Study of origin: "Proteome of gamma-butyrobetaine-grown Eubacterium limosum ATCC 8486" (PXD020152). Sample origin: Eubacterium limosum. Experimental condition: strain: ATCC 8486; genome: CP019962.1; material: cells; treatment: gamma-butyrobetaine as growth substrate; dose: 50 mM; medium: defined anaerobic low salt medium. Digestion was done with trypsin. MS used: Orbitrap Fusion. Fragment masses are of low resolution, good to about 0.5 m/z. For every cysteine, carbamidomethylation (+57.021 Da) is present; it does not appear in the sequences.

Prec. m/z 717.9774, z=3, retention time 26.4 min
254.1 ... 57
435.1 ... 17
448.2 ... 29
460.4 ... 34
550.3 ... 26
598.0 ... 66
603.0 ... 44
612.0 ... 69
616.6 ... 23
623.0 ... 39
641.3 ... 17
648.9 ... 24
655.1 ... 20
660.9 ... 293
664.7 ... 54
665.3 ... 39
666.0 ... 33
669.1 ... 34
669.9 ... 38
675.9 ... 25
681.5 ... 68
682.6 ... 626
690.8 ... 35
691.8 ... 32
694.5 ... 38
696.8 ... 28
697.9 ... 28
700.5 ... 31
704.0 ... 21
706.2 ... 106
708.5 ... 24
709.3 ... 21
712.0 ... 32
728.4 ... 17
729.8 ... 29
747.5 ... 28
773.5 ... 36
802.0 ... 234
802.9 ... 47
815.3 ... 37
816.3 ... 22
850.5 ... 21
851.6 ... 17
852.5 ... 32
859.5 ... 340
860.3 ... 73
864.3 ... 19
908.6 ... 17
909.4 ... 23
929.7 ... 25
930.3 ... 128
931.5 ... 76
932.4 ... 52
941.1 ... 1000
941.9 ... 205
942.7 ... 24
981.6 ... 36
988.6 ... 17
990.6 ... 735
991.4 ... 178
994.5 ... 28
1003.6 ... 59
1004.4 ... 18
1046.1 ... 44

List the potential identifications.
1. ATVYDGSYHEVDSSEM(ox)AFK (0.99)

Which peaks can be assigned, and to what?
254.1 (b3-H2O); 550.3 (b5); 612.0 (b11++); 641.3 (y5); 729.8 (y12++); 773.5 (y13++); 802.0 (y14++); 815.3 (y7); 816.3 (y7 iso1); 859.5 (y15++); 930.3 (y8); 931.5 (y8 iso1); 941.1 (y16++); 990.6 (y17++); 1003.6 (b18++)

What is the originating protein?
Elongation factor G (fusA, A0AAC9QT44), residues 563 to 581.

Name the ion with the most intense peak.
m/z 941.1 is identified as y16++, representing the last 16 residues (YDGSYHEVDSSEMAFK), charge 2+.

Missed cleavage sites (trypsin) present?
No missed sites.

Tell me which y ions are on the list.
y5, y7, y8, y12, y13, y14, y15, y16 and y17.